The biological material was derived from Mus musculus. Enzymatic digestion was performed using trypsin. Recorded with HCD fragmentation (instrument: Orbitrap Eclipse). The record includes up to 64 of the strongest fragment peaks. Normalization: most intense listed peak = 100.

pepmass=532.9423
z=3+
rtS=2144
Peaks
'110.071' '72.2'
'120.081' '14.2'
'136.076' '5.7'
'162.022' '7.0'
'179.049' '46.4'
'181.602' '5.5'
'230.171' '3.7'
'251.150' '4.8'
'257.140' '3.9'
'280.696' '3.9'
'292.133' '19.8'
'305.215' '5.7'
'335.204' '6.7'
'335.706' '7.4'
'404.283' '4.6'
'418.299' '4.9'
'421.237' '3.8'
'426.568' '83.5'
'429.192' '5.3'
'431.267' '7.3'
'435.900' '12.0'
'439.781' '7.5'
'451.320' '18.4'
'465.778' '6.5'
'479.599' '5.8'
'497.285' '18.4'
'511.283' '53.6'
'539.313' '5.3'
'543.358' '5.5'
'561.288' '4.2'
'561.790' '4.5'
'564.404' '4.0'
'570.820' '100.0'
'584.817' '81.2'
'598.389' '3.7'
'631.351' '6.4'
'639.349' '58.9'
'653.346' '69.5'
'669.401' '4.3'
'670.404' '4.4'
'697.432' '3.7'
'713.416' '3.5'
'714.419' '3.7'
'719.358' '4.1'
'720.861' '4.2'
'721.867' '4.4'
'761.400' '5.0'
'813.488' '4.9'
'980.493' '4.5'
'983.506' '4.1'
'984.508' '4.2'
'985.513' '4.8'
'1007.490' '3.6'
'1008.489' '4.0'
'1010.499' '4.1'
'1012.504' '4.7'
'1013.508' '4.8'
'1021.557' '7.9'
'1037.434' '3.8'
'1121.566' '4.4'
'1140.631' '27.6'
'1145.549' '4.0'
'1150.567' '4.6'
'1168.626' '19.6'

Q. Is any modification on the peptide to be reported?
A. Affirmative: a TMTpro tag on the N-terminus, carbamidomethylation on C6 and carbamidomethylation on C10.

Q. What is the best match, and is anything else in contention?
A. (tmtpro)-VRPGFC(cam)FHLC(cam)
Probability: 99%
Also possible: none

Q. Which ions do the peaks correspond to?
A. [(584.817, "b7^2"), (110.071, "imm. H"), (653.346, "b8^2"), (511.283, "b6^2"), (179.049, "y1"), (1140.631, "a7"), (292.133, "y2"), (1168.626, "b7"), (120.081, "imm. F"), (1021.557, "b6"), (431.267, "b5^2"), (305.215, "intact tag"), (543.358, "b2-NH3"), (429.192, "y3"), (251.150, "internal HL"), (404.283, "b1"), (280.696, "b2^2"), (1037.434, "y8"), (697.432, "b4-NH3")]

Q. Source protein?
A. ATP-dependent RNA helicase A (Dhx9, O70133), residues 770 to 779.